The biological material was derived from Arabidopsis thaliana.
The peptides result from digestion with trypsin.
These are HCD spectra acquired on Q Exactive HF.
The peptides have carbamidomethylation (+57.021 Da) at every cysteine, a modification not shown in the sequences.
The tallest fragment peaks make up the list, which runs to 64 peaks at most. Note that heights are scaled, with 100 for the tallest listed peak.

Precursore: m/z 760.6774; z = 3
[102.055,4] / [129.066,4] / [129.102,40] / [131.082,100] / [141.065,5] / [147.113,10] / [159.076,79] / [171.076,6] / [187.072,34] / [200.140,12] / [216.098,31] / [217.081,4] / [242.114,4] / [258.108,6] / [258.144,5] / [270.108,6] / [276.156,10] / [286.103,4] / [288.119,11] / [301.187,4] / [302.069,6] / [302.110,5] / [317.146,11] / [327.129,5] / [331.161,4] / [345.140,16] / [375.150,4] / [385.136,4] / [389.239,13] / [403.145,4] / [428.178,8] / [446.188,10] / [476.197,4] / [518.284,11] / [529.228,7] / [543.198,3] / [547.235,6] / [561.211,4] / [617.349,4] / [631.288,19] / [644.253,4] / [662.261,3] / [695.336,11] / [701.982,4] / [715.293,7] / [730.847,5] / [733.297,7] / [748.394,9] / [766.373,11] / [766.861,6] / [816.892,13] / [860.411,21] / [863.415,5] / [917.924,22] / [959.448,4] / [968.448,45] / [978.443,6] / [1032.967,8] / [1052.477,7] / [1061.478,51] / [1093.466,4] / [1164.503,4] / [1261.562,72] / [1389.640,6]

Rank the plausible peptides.
SAGETDSTAAKPADDDMVELEK
Probability correct: 0.99
Not ruled out: nothing close

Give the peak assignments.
[(102.055, "imm(E)"), (129.066, "internal AG"), (129.102, "y_1-H2O"), (131.082, "a_2"), (141.065, "b_2-H2O"), (147.113, "y_1"), (159.076, "b_2"), (187.072, "internal GE"), (200.140, "internal AK"), (216.098, "b_3"), (217.081, "internal TD"), (258.108, "internal AGE"), (258.144, "y_2-H2O"), (270.108, "internal GET-H2O"), (276.156, "y_2"), (288.119, "internal GET"), (317.146, "a_4"), (327.129, "b_4-H2O"), (331.161, "internal STAA"), (345.140, "b_4"), (375.150, "internal DSTA"), (389.239, "y_3"), (403.145, "internal GETD"), (428.178, "b_5-H2O"), (446.188, "b_5"), (518.284, "y_4"), (543.198, "b_6-H2O"), (547.235, "y_9^2"), (561.211, "b_6"), (617.349, "y_5"), (631.288, "y_11^2"), (695.336, "y_12^2"), (730.847, "y_13^2"), (748.394, "y_6"), (766.373, "y_14^2"), (816.892, "y_15^2"), (860.411, "y_16^2"), (863.415, "y_7"), (917.924, "y_17^2"), (959.448, "y_18-H2O^2"), (968.448, "y_18^2"), (978.443, "y_8"), (1032.967, "y_19^2"), (1052.477, "y_20-H2O^2"), (1061.478, "y_20^2"), (1093.466, "y_9"), (1164.503, "y_10"), (1261.562, "y_11"), (1389.640, "y_12")]

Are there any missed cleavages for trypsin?
The peptide contains none.

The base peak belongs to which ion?
At m/z 131.082 the ion is a_2, which denotes the first 2 residues (SA), charge 1+, minus CO.